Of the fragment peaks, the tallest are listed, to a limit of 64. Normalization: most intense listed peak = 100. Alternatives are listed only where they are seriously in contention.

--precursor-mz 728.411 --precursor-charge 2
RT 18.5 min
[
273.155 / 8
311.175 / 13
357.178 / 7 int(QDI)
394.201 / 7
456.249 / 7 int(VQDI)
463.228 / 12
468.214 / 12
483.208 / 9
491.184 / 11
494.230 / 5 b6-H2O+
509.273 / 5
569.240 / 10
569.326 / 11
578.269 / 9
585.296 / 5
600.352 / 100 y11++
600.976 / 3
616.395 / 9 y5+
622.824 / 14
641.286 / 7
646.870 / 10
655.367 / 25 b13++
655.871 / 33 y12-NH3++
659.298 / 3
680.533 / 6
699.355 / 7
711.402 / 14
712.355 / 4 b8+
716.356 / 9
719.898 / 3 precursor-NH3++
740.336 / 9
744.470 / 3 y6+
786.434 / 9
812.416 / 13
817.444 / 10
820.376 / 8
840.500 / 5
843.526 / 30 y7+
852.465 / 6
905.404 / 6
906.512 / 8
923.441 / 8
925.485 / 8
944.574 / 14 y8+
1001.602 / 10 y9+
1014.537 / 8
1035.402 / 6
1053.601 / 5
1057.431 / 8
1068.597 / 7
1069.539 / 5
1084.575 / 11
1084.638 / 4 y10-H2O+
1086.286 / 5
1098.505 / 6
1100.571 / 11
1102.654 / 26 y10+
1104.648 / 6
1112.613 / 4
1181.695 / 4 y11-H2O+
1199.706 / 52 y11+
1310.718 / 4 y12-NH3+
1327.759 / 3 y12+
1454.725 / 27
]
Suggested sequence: GAQPTGTVQDILKK - 0.99
Mods: none
Chemical formula: C63H110N18O21
Monoisotopic mass: 1454.8093 Da
Intensity explained: 47%
Cleavages seen: 9 of 13
Neutral mass: 1454.807 Da
Residues whose order the peaks leave open: G1-A2, D10-K13

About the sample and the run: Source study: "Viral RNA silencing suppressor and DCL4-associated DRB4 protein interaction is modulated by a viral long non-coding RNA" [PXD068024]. The biological material was derived from Nicotiana benthamiana. The sample: material: leaf; treatment: TurboID-EYFP-p14 (bait); extract: streptavidin enrichment of biotinylated proteins; dose: 200 µM biotin; time: 40 h post-infiltration plus 6 h biotin; method: timsTOF Pro 2, DDA. Peptides were generated by digestion with trypsin.